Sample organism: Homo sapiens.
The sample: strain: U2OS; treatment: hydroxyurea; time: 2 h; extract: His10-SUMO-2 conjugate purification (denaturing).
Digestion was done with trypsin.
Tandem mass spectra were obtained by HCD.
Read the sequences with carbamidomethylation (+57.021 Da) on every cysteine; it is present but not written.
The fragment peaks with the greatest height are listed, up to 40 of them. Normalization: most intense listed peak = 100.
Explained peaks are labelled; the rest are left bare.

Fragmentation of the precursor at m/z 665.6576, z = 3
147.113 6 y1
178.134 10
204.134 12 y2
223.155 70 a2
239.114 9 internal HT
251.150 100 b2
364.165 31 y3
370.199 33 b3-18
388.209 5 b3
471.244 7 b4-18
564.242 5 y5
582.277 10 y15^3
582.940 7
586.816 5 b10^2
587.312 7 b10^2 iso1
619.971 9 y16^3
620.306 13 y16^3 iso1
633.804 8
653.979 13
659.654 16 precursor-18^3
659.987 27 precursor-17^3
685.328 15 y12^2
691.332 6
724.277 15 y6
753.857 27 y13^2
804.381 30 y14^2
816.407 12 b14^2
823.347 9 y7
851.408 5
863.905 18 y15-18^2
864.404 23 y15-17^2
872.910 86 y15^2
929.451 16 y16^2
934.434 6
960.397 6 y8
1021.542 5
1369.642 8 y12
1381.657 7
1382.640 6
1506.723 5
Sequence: HLHTHGPRVHVCAECGK
Chance of being right: 99%
Theoretical neutral mass: 1993.9476 Da | Precursor mass error: +1.7 ppm | Explained intensity: 89% | Order taken from the database: G6-V9, A13-E14